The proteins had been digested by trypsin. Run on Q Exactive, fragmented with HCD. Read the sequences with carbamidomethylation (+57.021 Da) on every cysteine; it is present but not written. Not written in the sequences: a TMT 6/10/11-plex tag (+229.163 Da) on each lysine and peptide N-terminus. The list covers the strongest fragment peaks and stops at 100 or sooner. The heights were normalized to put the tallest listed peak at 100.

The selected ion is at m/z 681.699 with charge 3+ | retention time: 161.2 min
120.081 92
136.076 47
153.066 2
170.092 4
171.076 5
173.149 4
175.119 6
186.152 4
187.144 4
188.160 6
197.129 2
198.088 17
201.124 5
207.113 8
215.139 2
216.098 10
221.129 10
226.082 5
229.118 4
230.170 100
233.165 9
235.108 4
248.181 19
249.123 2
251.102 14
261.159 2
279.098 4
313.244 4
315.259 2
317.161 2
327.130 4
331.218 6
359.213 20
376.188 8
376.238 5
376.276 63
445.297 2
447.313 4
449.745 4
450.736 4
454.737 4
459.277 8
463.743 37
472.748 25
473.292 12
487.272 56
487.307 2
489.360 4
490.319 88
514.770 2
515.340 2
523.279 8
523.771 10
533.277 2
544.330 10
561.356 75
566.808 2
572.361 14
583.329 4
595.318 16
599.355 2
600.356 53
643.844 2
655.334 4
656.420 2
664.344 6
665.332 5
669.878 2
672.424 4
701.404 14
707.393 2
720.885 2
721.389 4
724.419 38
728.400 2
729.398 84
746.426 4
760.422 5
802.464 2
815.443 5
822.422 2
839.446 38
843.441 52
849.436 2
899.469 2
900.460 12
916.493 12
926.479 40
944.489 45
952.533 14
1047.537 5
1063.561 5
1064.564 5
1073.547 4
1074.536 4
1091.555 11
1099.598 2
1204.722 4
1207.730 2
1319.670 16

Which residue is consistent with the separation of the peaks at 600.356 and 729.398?
The step is 129.042; glutamate (E) has residue mass 129.043 and matches it.

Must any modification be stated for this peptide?
No, there is none to report.

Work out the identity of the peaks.
376.276: y1, 490.319: y2, 561.356: y3, 724.419: y4, 839.446: y5, 952.533: y6, 1099.598: y7, 359.213: b1, 487.272: b2, 600.356: b3, 729.398: b4, 843.441: b5, 944.489: b6, 1091.555: b7, 1319.670: b9, 473.292: y2-NH3, 544.330: y3-NH3, 707.393: y4-NH3, 822.422: y5-NH3, 583.329: b3-NH3, 926.479: b6-H2O, 1073.547: b7-H2O, 1074.536: b7-NH3, 331.218: a1, 459.277: a2, 572.361: a3, 701.404: a4, 815.443: a5, 916.493: a6, 1063.561: a7, 198.088: internal NT-H2O, 201.124: internal LD-CO, 207.113: internal YA-CO, 216.098: internal NT, 221.129: internal TF-CO, 229.118: internal LD, 233.165: internal FL-CO, 235.108: internal YA, 249.123: internal TF, 251.102: internal DY-CO, 261.159: internal FL, 279.098: internal DY, 376.188: internal FLD, 120.081: immonium F, 136.076: immonium Y, 230.170: intact tag, 1064.564: a7 M+1

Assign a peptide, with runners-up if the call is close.
EQLENTFLDYANK
Estimated confidence: 99%

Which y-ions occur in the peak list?
y1, y2, y3, y4, y5, y6 and y7.

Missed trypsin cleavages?
The peptide contains none.

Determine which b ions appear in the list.
b1, b2, b3, b4, b5, b6, b7 and b9.

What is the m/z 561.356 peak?
The m/z 561.356 peak is y3, meaning the last 3 residues (ANK), charge 1+.